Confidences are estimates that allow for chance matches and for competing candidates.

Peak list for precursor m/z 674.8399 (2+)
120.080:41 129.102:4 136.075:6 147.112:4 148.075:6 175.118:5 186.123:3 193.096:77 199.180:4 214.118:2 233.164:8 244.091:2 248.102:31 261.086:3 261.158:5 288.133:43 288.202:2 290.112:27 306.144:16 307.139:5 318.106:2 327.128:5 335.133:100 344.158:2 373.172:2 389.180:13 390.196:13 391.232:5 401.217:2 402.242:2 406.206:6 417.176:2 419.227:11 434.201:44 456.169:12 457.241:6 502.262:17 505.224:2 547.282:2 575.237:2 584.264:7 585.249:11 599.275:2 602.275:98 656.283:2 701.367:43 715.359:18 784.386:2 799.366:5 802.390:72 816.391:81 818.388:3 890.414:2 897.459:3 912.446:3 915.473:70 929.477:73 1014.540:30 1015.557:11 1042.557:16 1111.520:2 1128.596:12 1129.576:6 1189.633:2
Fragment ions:
mz,ion
147.112,y1 +K
390.196,y3 +NE
505.224,y4 +D
602.275,y5 +P
715.359,y6 +L
802.390,y7 +S
915.473,y8 +I
1014.540,y9 +V
335.133,b2 +(cam)-YN
434.201,b3 +V
547.282,b4 +I
129.102,y1-H2O
373.172,y3-NH3
584.264,y5-H2O
585.249,y5-NH3
784.386,y7-H2O
897.459,y8-H2O
318.106,b2-NH3
417.176,b3-NH3
193.096,a1
307.139,a2
406.206,a3
186.123,int(NV-CO)
214.118,int(NV)
244.091,int(NE)
327.128,int(PDN)
456.169,int(PDNE)
136.075,Y immonium
Proposed peptides:
#1 (cam)-YNVISLPDNEK - likely, 70%

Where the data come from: Derived from Paramecium tetraurelia. The sample was digested using trypsin. MS/MS acquired on timsTOF Pro 2.